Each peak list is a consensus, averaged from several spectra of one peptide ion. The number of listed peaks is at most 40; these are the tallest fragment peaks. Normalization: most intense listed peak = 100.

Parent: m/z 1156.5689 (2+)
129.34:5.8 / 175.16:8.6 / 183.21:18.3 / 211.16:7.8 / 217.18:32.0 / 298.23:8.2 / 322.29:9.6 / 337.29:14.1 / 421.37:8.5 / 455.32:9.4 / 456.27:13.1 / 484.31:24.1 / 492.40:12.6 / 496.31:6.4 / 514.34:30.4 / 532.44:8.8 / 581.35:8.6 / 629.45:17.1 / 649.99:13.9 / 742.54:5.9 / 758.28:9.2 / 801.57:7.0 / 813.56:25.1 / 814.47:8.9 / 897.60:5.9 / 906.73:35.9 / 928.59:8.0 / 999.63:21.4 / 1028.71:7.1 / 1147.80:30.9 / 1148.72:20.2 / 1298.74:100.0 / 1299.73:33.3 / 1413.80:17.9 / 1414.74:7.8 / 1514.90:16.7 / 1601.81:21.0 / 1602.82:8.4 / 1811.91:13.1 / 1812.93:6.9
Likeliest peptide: QQPFPLSTDPSDADALHAVFR [99%]
Mods: none
Formula: C103H154N28O33
Calculated mass: 2311.1233 Da
Explained peaks: {"y1+": 175.16, "y2+": 322.29, "y3+": 421.37, "y4+": 492.40, "y5+": 629.45, "y6+": 742.54, "y7+": 813.56, "y8+": 928.59, "y9+": 999.63, "y12+": 1298.74, "y12++": 649.99, "y13+": 1413.80, "y14+": 1514.90, "y14++": 758.28, "y15+": 1601.81, "y15++": 801.57, "y17+": 1811.91, "y17++": 906.73, "y19++": 1028.71, "y17-H2O++": 897.60, "b3-NH3+": 337.29, "b4-NH3+": 484.31, "b5-NH3+": 581.35, "precursor-H2O++": 1147.80, "y7+ isotope": 814.47, "y12+ isotope": 1299.73, "y13+ isotope": 1414.74, "y15+ isotope": 1602.82, "y17+ isotope": 1812.93}

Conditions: Origin (species): Zea mays. The fragmentation method was HCD. Fragments were measured at unit resolution, so match them within 0.5 m/z.